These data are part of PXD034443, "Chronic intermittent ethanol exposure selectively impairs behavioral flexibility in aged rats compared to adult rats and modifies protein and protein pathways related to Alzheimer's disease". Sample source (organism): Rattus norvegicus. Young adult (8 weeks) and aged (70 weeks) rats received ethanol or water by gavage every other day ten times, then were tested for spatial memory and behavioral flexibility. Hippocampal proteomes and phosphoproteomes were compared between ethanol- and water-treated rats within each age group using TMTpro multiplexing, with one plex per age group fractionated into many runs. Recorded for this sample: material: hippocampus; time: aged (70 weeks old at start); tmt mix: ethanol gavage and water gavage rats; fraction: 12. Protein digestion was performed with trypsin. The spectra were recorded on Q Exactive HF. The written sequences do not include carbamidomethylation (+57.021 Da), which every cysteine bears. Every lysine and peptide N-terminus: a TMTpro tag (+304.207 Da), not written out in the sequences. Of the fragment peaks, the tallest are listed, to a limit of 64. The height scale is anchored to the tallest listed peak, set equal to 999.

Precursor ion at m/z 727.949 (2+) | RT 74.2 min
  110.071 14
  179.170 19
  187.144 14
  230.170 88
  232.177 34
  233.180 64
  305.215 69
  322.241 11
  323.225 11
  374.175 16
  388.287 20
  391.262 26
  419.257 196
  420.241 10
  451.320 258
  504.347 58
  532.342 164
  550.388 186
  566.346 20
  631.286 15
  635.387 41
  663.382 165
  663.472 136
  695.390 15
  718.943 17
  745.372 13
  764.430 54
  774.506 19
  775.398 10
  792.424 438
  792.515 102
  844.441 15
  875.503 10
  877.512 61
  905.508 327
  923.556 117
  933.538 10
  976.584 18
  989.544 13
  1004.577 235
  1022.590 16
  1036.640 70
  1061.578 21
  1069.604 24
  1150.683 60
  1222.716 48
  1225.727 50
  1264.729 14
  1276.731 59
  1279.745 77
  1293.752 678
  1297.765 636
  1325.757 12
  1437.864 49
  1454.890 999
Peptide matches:
1. NLMEIVK 0.99
Formula: C53[13C]14H117N11[15N]4O17S
Share of listed intensity explained: 64%
Backbone bonds with an ion: 6 of 6
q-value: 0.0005
Source protein: AP-3 complex subunit delta-1 (Ap3d1, F7F0K5)
Residues: 372-378
Species: Rattus norvegicus
Precursor neutral mass: 1453.883 Da
Annotated peaks:
451.320: y1
550.388: y2
663.472: y3
792.515: y4
923.556: y5
1036.640: y6
419.257: b1
532.342: b2
663.382: b3
792.424: b4
905.508: b5
1004.577: b6
774.506: y4-H2O
775.398: b4-NH3
391.262: a1
504.347: a2
635.387: a3
764.430: a4
877.512: a5
976.584: a6
718.943: precursor-H2O^2
1454.890: precursor
374.175: int(LME)
305.215: whole tag